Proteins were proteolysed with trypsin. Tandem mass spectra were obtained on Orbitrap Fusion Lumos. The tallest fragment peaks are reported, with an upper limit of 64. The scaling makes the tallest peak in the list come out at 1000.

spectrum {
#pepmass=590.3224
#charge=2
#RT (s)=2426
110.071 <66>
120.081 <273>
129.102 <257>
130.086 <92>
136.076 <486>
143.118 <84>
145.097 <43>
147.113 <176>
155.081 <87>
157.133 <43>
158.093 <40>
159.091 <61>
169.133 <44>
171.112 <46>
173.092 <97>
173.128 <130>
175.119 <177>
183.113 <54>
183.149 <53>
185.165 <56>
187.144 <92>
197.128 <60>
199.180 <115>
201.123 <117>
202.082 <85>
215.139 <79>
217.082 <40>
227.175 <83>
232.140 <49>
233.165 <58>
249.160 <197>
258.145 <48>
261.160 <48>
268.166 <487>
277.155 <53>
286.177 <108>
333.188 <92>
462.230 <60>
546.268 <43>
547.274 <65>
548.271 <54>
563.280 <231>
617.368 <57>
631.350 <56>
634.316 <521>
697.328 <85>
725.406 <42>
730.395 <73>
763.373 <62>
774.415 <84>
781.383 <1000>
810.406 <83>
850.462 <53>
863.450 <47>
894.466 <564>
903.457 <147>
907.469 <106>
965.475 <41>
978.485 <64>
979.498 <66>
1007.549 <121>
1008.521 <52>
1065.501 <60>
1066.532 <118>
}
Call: ATILFATETGR (confident, 99%)
Calculated mass: 1178.6295 Da; Mass error: +0.6 ppm; Backbone bonds with an ion: 9 of 10; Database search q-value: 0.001; Order not fixed by the main ion series: A1-T2
Fragment assignments: 120.081 -> imm F; 145.097 -> a2; 155.081 -> b2-H2O; 158.093 -> y1-NH3; 173.092 -> b2; 175.119 -> y1; 187.144 -> int TI-CO; 197.128 -> int TI-H2O; 199.180 -> int IL-CO; 215.139 -> int TI; 227.175 -> int IL; 232.140 -> y2; 233.165 -> int LF-CO; 261.160 -> int LF; 268.166 -> b3-H2O; 286.177 -> b3; 333.188 -> y3; 462.230 -> y4; 563.280 -> y5; 617.368 -> b6; 634.316 -> y6; 763.373 -> y7-H2O; 781.383 -> y7; 894.466 -> y8; 1007.549 -> y9